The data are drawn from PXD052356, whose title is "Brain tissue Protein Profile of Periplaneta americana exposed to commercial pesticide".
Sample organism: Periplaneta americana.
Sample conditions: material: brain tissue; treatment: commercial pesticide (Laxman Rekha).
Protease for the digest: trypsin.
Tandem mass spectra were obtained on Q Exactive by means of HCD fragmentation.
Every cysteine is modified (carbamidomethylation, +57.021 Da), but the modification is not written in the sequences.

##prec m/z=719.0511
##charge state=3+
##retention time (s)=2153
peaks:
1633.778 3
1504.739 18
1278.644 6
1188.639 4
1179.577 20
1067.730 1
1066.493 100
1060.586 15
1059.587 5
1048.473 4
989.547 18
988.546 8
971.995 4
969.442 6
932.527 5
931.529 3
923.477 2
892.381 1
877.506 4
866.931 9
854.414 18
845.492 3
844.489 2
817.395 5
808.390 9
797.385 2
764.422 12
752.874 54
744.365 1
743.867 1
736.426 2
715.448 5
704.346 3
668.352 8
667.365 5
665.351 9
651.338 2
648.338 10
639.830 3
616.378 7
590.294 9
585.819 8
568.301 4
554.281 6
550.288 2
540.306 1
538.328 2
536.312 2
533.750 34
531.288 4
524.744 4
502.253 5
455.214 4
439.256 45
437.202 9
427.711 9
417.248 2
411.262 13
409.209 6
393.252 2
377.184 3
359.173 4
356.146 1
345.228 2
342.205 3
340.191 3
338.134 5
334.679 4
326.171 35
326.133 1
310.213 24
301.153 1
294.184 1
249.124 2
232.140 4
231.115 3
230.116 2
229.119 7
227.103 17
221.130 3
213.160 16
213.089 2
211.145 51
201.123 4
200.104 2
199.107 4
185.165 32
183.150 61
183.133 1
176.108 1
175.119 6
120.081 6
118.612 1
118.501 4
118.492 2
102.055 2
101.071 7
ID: IVPIVEPEVLPDGEHNLER [99%]
Modified residues: none | Elemental formula: C96H155N25O31 | Calculated monoisotopic mass: 2154.1321 Da | Precursor error: -0.3 ppm | Bonds covered: 16 of 18
Fragment annotation: 102.055: Imm-E | 175.119: y1 | 183.150: int. PI-CO | 185.165: a2 | 199.107: int. EP-CO | 201.123: int. VE-CO | 211.145: int. PI | 213.089: int. PD | 213.160: b2 | 227.103: int. EP | 229.119: int. VE | 310.213: b3 | 326.171: int. VEP | 334.679: y5 2+ | 338.134: int. EPE-H2O | 342.205: int. IVE | 356.146: int. EPE | 417.248: y3 | 427.711: y7 2+ | 439.256: int. PIVE | 455.214: int. VEPE | 524.744: y9-H2O 2+ | 531.288: y4 | 533.750: y9 2+ | 536.312: int. PIVEP | 590.294: y10 2+ | 639.830: y11 2+ | 648.338: y17 3+ | 651.338: int. PEVLPD | 665.351: int. PIVEPE | 668.352: y5 | 704.346: y12 2+ | 743.867: y13-H2O 2+ | 744.365: y13-NH3 2+ | 752.874: y13 2+ | 797.385: y6 | 808.390: y14-H2O 2+ | 817.395: y14 2+ | 854.414: y7 | 866.931: y15 2+ | 877.506: b8 | 923.477: y16 2+ | 969.442: y8 | 971.995: y17 2+ | 1048.473: y9-H2O | 1066.493: y9 | 1179.577: y10 | 1278.644: y11 | 1504.739: y13 | 1633.778: y14